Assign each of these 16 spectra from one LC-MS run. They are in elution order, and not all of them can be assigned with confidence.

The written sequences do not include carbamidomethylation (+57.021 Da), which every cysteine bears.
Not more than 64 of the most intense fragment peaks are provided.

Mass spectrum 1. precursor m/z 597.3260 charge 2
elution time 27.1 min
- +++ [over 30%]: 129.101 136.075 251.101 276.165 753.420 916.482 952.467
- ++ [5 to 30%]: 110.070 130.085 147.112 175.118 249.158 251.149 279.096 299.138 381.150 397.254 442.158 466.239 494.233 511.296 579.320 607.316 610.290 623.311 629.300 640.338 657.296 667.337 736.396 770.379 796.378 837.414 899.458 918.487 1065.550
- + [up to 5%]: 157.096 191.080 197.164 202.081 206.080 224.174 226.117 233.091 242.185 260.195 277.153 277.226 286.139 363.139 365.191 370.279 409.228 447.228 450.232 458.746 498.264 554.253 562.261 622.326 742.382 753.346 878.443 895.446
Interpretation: KLGVELYDTR, probability 99%
Error: -6.5 ppm
Protein: Hypothetical lipoprotein (Fjoh_1666, A5FJC3)
Position in protein: 122-131
Observed mass: 1192.637 Da
Matched peaks: 136.075: imm(Y) | 175.118: y1 | 224.174: b2-H2O | 242.185: b2 | 276.165: y2 | 286.139: int(GVE) | 554.253: y4 | 667.337: y5 | 796.378: y6 | 895.446: y7 | 918.487: b8 | 952.467: y8 | 1065.550: y9

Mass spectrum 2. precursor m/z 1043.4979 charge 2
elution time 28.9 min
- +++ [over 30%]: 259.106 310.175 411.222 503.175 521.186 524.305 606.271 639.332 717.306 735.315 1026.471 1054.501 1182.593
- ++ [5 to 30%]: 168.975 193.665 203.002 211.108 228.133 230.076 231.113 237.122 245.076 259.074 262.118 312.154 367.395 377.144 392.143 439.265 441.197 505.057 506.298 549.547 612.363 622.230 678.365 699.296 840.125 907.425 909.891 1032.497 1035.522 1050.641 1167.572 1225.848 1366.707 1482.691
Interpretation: KVQM[+15.9949]TDEAIFNDTSETIK, probability 90%
Error: -5.9 ppm
Protein: Glu/Leu/Phe/Val dehydrogenase, C terminal (Fjoh_0457, A5FMS4)
Position in protein: 362-379
Observed mass: 2084.981 Da
Matched peaks: 439.265: b4-CH4SO | 678.365: y6 | 907.425: y8 | 1032.497: b9 | 1054.501: y9 | 1167.572: y10 | 1482.691: y13

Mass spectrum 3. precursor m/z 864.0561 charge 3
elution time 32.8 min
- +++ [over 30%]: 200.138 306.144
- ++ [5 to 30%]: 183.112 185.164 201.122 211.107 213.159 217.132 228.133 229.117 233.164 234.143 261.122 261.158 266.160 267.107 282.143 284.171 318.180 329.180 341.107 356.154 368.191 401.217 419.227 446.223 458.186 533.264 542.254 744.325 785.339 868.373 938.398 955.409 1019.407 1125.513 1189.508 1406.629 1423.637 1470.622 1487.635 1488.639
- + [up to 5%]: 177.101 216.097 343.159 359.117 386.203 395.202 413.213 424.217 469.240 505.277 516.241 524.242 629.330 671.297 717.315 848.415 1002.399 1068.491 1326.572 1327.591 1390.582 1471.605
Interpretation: NITGFIVENDPSNGISM[+15.9949]NEEEHK, probability 99%
Error: -7.3 ppm
Protein: Acyl-CoA dehydrogenase domain protein (Fjoh_4756, A5FAM0)
Position in protein: 206-228
Observed mass: 2589.146 Da
Matched peaks: 183.112: int(IS-H2O) | 185.164: int(IV-CO) | 200.138: a2 | 201.122: int(IS) | 211.107: b2-NH3 | 213.159: int(IV) | 228.133: b2 | 229.117: int(VE) | 233.164: int(FI-CO) | 261.158: int(FI) | 266.160: y2-H2O | 267.107: int(EH) | 284.171: y2 | 306.144: int(TGF) | 318.180: int(GFI) | 329.180: b3 | 341.107: int(END-H2O) | 343.159: int(VEN) | 356.154: int(PSNG) | 359.117: int(END) | 368.191: b4-H2O | 386.203: b4 | 395.202: y3-H2O | 413.213: y3 | 419.227: int(ITGF) | 458.186: int(VEND) | 469.240: int(PSNGI) | 505.277: a5 | 516.241: b5-NH3 | 524.242: y4-H2O | 533.264: b5 | 542.254: y4 | 629.330: b6-NH3 | 671.297: y5 | 744.325: y13^2+ | 785.339: y6 | 868.373: y7-CH4SO | 955.409: y8-CH4SO | 1019.407: y8 | 1068.491: y9-CH4SO | 1125.513: y10-CH4SO | 1189.508: y10 | 1390.582: y12 | 1423.637: y13-CH4SO | 1470.622: y13-NH3 | 1487.635: y13 | 1488.639: y13 iso1

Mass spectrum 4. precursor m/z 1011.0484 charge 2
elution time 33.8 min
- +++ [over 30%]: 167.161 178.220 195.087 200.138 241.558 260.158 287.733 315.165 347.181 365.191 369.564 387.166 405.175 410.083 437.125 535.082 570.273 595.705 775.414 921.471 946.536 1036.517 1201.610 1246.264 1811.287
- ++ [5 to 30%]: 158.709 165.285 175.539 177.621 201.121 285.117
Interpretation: NIHGKELEDKVNSLLAIQ, probability 60%
Observed mass: 2020.082 Da
Matched peaks: 200.138: a2 | 260.158: y2 | 315.165: int(GKE) | 347.181: b3-H2O | 365.191: b3 | 775.414: b7-NH3 | 921.471: b8 | 1036.517: b9

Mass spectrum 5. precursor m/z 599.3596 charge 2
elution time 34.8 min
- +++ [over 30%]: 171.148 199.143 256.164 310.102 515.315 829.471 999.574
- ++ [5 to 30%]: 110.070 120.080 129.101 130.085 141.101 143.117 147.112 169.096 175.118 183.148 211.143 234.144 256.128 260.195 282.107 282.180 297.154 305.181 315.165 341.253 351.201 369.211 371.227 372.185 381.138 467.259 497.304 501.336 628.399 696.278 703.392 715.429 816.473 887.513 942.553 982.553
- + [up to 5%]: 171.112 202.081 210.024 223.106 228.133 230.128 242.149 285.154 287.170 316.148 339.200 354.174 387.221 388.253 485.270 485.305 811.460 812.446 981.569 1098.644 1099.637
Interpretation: VVGLNSLPIASK, probability 99%
Error: -6.9 ppm
Protein: Vacuolar membrane protease (Fjoh_0871, A5FLL2)
Position in protein: 605-616
Observed mass: 1196.705 Da
Matched peaks: 129.101: y1-H2O | 130.085: y1-NH3 | 143.117: int(GL-CO) | 147.112: y1 | 171.112: int(GL) | 171.148: a2 | 183.148: int(LP-CO) | 199.143: b2 | 202.081: int(NS) | 211.143: int(LP) | 228.133: int(LN) | 234.144: y2 | 256.164: b3 | 282.180: int(PIA) | 285.154: int(GLN) | 287.170: y3-H2O | 297.154: int(LNS-H2O) | 305.181: y3 | 315.165: int(LNS) | 369.211: int(PIAS) | 372.185: int(GLNS) | 497.304: y5-H2O | 515.315: y5 | 628.399: y6 | 715.429: y7 | 811.460: y8-H2O | 812.446: y8-NH3 | 829.471: y8 | 942.553: y9 | 981.569: y10-H2O | 982.553: y10-NH3 | 999.574: y10 | 1098.644: y11

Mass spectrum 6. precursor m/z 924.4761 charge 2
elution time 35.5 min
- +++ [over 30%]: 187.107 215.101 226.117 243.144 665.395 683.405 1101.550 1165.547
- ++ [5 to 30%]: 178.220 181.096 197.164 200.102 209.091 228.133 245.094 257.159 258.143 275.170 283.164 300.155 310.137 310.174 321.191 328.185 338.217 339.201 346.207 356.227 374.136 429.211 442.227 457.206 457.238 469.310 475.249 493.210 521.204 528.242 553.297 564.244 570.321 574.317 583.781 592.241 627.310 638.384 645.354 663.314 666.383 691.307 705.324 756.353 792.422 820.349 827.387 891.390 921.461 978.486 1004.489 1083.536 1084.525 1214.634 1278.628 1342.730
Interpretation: DVLNKLPM[+15.9949]EFAVEAQK, probability 99%
Error: -6.6 ppm
Protein: FeS assembly protein SufB (Fjoh_1184, A5FKQ8)
Position in protein: 456-471
Observed mass: 1846.938 Da
Matched peaks: 187.107: a2 | 200.102: int(AQ) | 215.101: b2 | 228.133: int(LN) | 243.144: int(NK) | 245.094: int(PM[+15.9949]) | 257.159: y2-H2O | 258.143: y2-NH3 | 275.170: y2 | 300.155: int(AVE) | 310.174: b3-H2O | 328.185: b3 | 346.207: y3 | 356.227: int(LNK) | 374.136: int(PM[+15.9949]E) | 442.227: b4 | 457.238: y4-H2O | 469.310: int(LNKL) | 475.249: y4 | 521.204: int(PM[+15.9949]EF) | 553.297: b5-NH3 | 570.321: b5 | 574.317: y5 | 592.241: int(PM[+15.9949]EFA) | 645.354: y6 | 665.395: b6-H2O | 666.383: b6-NH3 | 683.405: b6 | 691.307: int(PM[+15.9949]EFAV) | 792.422: y7 | 921.461: y8 | 1101.550: y10-CH4SO | 1165.547: y10 | 1214.634: y11-CH4SO | 1278.628: y11 | 1342.730: y12-CH4SO

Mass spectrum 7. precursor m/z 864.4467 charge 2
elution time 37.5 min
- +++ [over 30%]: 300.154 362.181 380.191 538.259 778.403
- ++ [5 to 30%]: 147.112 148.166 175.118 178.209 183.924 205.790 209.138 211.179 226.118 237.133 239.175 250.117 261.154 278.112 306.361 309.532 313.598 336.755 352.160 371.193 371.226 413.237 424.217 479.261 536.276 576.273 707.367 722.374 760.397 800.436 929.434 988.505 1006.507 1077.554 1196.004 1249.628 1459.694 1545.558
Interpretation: ELHVDLALDAINYNK, probability 99%
Error: -5.9 ppm
Protein: Phosphohexomutase (Fjoh_0266, A5FNC2)
Position in protein: 215-229
Observed mass: 1726.879 Da
Matched peaks: 147.112: y1 | 209.138: int(HV-CO) | 237.133: int(HV) | 250.117: int(NY-CO) | 261.154: y2 | 278.112: int(NY) | 300.154: int(DLA) | 352.160: int(HVD) | 362.181: b3-H2O | 371.193: int(ALDA) | 380.191: b3 | 413.237: int(DLAL) | 424.217: y3 | 479.261: b4 | 538.259: y4 | 576.273: b5-H2O | 707.367: b6 | 722.374: y6 | 760.397: b7-H2O | 778.403: b7 | 988.505: b9-H2O | 1006.507: b9 | 1077.554: b10 | 1249.628: y11

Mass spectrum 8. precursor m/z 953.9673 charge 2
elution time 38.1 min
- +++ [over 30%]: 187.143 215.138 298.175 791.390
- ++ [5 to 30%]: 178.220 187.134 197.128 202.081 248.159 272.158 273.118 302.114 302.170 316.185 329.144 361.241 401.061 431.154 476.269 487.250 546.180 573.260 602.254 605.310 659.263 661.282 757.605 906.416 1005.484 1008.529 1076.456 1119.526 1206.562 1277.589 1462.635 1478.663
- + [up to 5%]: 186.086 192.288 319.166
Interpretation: TITISNASNVDWEDITK, probability 99%
Error: -6.3 ppm
Protein: Hypothetical lipoprotein (Fjoh_4930, A5FA36)
Position in protein: 73-89
Observed mass: 1905.920 Da
Matched peaks: 186.086: int(NA) | 187.143: a2 | 197.128: b2-H2O | 202.081: int(SN) | 215.138: b2 | 248.159: y2 | 273.118: int(SNA) | 298.175: b3-H2O | 302.114: int(DW) | 302.170: int(TIS) | 316.185: b3 | 329.144: int(NVD) | 361.241: y3 | 431.154: int(DWE) | 476.269: y4 | 546.180: int(DWED) | 605.310: y5 | 791.390: y6 | 906.416: y7 | 1005.484: y8 | 1119.526: y9 | 1206.562: y10 | 1277.589: y11 | 1478.663: y13

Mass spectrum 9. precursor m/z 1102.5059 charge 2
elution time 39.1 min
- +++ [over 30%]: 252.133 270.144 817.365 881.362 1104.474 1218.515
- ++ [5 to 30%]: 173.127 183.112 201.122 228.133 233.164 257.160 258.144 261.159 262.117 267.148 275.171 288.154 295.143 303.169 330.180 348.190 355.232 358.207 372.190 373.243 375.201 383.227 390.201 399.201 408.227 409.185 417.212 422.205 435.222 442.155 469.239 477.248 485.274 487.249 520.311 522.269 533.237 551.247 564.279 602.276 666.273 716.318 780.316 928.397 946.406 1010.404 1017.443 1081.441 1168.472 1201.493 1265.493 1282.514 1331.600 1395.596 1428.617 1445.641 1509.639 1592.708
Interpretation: LSSIFFNLNSAETNDEM[+15.9949]QK, probability 99%
Error: -5.9 ppm
Protein: Peptidase family M3 Oligopeptidase A (Fjoh_0429, A5FMU9)
Position in protein: 69-87
Observed mass: 2202.997 Da
Matched peaks: 173.127: a2 | 183.112: b2-H2O | 201.122: b2 | 228.133: int(NL) | 233.164: int(IF-CO) | 257.160: y2-H2O | 258.144: y2-NH3 | 261.159: int(IF) | 262.117: int(FN) | 267.148: int(FF-CO) | 270.144: b3-H2O | 275.171: y2 | 288.154: b3 | 295.143: int(FF) | 330.180: int(SIF-H2O) | 348.190: int(SIF) | 358.207: y3-CH4SO | 375.201: int(FNL) | 383.227: b4-H2O | 408.227: int(IFF) | 409.185: int(FFN) | 422.205: y3 | 435.222: int(SSIF) | 487.249: y4-CH4SO | 522.269: int(IFFN) | 533.237: y4-H2O | 551.247: y4 | 602.276: y5-CH4SO | 666.273: y5 | 716.318: y6-CH4SO | 780.316: y6 | 817.365: y7-CH4SO | 881.362: y7 | 946.406: y8-CH4SO | 1010.404: y8 | 1017.443: y9-CH4SO | 1081.441: y9 | 1104.474: y10-CH4SO | 1168.472: y10 | 1218.515: y11-CH4SO | 1265.493: y11-NH3 | 1282.514: y11 | 1331.600: y12-CH4SO | 1395.596: y12 | 1445.641: y13-CH4SO | 1509.639: y13 | 1592.708: y14-CH4SO

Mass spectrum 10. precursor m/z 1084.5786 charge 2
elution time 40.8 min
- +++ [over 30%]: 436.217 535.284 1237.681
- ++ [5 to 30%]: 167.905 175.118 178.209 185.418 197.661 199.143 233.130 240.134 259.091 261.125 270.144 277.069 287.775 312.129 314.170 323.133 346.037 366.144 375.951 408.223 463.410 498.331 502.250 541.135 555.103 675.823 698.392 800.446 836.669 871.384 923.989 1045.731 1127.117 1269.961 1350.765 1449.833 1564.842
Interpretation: M[+15.9949]LTELDVIPLESIHSSLVR, probability 90%
Error: -6.1 ppm
Protein: histidine kinase (Fjoh_3936, A5FCX0)
Position in protein: 548-566
Observed mass: 2167.143 Da
Matched peaks: 175.118: y1 | 233.130: a2 | 261.125: b2 | 312.129: int(HSS) | 698.392: y6 | 1237.681: y11 | 1350.765: y12 | 1449.833: y13

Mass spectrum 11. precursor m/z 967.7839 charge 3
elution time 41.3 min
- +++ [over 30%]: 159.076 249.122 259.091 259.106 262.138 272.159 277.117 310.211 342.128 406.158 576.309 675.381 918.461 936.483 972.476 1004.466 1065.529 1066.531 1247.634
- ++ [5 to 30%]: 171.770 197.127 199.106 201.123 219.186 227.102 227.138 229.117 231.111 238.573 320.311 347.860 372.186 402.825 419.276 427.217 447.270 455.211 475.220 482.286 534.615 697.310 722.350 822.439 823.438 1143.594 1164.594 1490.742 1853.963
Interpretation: EFFEEVIPEDINQM[+15.9949]VENLNEYRK, probability 90%
Error: -8.3 ppm
Protein: precorrin-2 dehydrogenase (Fjoh_1506, A5FJT8)
Position in protein: 147-169
Observed mass: 2900.330 Da
Matched peaks: 249.122: a2 | 259.106: b2-H2O | 277.117: b2 | 310.211: int(VIP) | 342.128: int(PED) | 406.158: int(FEE) | 455.211: int(IPED) | 697.310: int(PEDINQ) | 822.439: y6 | 918.461: y7-H2O | 936.483: y7 | 972.476: y16-CH4SO^2+ | 1004.466: y16^2+ | 1065.529: y8 | 1066.531: y8 iso1 | 1164.594: y9 | 1247.634: y10-CH4SO

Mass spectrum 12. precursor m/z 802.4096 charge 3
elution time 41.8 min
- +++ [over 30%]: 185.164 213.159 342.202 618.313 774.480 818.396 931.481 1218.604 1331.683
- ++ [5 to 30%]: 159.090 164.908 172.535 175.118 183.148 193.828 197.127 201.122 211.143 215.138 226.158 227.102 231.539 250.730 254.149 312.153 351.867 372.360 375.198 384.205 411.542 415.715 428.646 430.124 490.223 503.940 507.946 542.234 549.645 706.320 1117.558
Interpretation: IVEIGGADTAFLTWIAEKDNNK, probability 90%
Error: -8.5 ppm
Protein: DUF6985 domain-containing protein (Fjoh_4150, A5FCA2)
Position in protein: 291-312
Observed mass: 2404.207 Da
Matched peaks: 159.090: imm(W) | 185.164: a2 | 197.127: int(LT-H2O) | 213.159: b2 | 215.138: int(LT) | 342.202: b3 | 375.198: y3 | 490.223: y4 | 618.313: y5 | 818.396: y7 | 931.481: y8 | 1117.558: y9 | 1218.604: y10 | 1331.683: y11

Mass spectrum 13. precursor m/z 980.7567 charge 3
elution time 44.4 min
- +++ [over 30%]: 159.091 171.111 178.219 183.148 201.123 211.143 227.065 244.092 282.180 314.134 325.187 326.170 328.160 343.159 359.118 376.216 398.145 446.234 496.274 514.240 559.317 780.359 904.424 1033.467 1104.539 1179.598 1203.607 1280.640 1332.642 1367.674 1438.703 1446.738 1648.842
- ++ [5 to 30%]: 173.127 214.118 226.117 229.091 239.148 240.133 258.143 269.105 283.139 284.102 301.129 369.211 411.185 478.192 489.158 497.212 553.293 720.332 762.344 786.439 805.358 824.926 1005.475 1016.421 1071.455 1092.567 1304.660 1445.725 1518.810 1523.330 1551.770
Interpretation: DQDFLEHMFVATNHQYM[+15.9949]M[+15.9949]FFTQK, probability 55%
Observed mass: 2939.248 Da
Matched peaks: 227.065: b2-NH3 | 244.092: b2 | 258.143: y2-NH3 | 359.118: b3 | 376.216: y3 | 489.158: b4-NH3 | 1016.421: b8

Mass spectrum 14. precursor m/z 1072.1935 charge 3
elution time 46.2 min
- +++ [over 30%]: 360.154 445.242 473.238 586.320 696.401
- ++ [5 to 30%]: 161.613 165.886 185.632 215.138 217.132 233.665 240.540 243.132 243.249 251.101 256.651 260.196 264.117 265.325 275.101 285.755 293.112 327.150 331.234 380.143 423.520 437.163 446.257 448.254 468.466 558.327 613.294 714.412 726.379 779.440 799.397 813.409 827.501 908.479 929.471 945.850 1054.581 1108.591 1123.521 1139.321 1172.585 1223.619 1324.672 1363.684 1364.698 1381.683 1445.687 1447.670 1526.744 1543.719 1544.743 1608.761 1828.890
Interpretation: KLPFDIISASYELEYGTDSLEM[+15.9949]HIDAIK, probability 90%
Error: -6.4 ppm
Protein: Adenine phosphoribosyltransferase (apt, A5FFL9)
Position in protein: 82-109
Observed mass: 3213.559 Da
Matched peaks: 161.613: b3-NH3^2+ | 260.196: y2 | 331.234: y3 | 360.154: int(PFD) | 380.143: int(SYE) | 437.163: int(YGTD) | 446.257: y4 | 473.238: int(LPFD) | 586.320: int(PFDII) | 696.401: y6 | 714.412: b6 | 779.440: y7-CH4SO | 827.501: b7 | 908.479: y8-CH4SO | 1054.581: b10-H2O | 1108.591: y10-CH4SO | 1172.585: y10 | 1223.619: y11-CH4SO | 1324.672: y12-CH4SO | 1364.698: b12 | 1381.683: y13-CH4SO | 1445.687: y13 | 1543.719: y27^2+ | 1544.743: y14-CH4SO | 1608.761: y14

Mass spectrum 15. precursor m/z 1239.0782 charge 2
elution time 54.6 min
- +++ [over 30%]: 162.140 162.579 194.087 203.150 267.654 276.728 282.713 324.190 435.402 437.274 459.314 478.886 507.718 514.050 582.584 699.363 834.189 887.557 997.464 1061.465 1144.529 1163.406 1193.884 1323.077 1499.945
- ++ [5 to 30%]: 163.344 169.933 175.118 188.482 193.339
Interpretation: [-17.0265]-QIVLFDAIEDAAFPEVNNM[+15.9949]EGR, probability 60%
Observed mass: 2476.142 Da
Matched peaks: 175.118: y1 | 324.190: b3 | 437.274: b4 | 699.363: b6 | 997.464: y9-CH4SO | 1061.465: y9 | 1144.529: y10-CH4SO

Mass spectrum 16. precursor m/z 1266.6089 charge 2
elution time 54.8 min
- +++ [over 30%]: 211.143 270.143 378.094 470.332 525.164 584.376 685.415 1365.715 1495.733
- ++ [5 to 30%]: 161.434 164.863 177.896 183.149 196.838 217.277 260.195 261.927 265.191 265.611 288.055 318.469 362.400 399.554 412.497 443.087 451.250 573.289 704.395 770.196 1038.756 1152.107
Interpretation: SSIFDM[+15.9949]DLIESSFDLMTNPLLK, probability 60%
Observed mass: 2531.203 Da
Matched peaks: 260.195: y2 | 270.143: b3-H2O | 378.094: int(DM[+15.9949]D) | 470.332: y4 | 525.164: int(FDM[+15.9949]D) | 584.376: y5 | 685.415: y6 | 1365.715: y12

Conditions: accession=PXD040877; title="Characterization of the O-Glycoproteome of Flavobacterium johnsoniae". This sample is of Flavobacterium johnsoniae UW101 origin. Conditions of this sample: strain: UW101; material: soluble fraction; extract: SDS-PAGE gel bands, trypsin digest. Digestion was done with trypsin. The mass spectrometer used for acquisition was Orbitrap Fusion Lumos.